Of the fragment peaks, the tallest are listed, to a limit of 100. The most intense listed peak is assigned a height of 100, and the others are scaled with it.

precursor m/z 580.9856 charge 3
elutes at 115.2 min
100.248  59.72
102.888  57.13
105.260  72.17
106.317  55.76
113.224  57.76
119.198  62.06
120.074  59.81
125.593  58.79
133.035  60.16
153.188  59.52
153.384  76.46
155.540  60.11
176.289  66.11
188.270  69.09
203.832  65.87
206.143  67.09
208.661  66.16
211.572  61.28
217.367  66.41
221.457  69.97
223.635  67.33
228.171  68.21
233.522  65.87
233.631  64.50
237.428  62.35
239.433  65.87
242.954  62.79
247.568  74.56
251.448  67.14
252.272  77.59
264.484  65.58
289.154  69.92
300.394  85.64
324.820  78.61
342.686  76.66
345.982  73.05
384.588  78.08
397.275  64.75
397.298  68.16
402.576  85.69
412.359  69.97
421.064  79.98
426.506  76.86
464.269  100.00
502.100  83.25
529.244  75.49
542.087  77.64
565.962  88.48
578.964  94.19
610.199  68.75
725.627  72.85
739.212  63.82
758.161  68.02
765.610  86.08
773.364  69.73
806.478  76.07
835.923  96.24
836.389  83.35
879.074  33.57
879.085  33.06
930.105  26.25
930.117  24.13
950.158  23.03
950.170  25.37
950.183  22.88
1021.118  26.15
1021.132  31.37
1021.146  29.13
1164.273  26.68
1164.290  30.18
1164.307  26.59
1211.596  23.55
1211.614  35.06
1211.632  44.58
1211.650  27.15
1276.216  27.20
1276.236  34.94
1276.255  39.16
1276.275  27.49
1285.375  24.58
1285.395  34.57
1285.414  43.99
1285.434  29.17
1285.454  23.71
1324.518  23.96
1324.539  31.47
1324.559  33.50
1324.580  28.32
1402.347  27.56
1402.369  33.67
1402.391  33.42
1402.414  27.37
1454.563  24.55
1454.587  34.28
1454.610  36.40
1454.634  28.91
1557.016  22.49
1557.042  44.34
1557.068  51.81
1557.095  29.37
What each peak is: 464.27: b2; 806.48: y5; 836.39: b5
Peptide candidates: {"(+229.16)-AYEQDVTESLK(+229.16)": "high, 85%"}
Modified residues: a TMT 6/10/11-plex tag on the N-terminus and a TMT 6/10/11-plex tag on K11; Elemental formula: C71[13C]8H127N15[15N]2O26; Monoisotopic mass: 1739.9347 Da; Precursor mass error: +0.1 ppm; Explained intensity: 5%; Backbone bonds with an ion: 3 of 10; Precursor neutral mass: 1739.935 Da; Order not fixed by the main ion series: A1-Y2, E3-D5, T7-K11

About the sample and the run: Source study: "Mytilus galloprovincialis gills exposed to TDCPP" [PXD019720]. The sample originates from Mytilus galloprovincialis. Sample details: run type: fraction series; material: gills; mixed conditions: control, solvent control (acetone) and TDCPP 10 µg/L at 7 and 28 days; extract: high pH reversed-phase peptide fraction; fraction: fraction 2. Protein digestion was performed with trypsin. Mass spectrometer: LTQ Orbitrap Elite.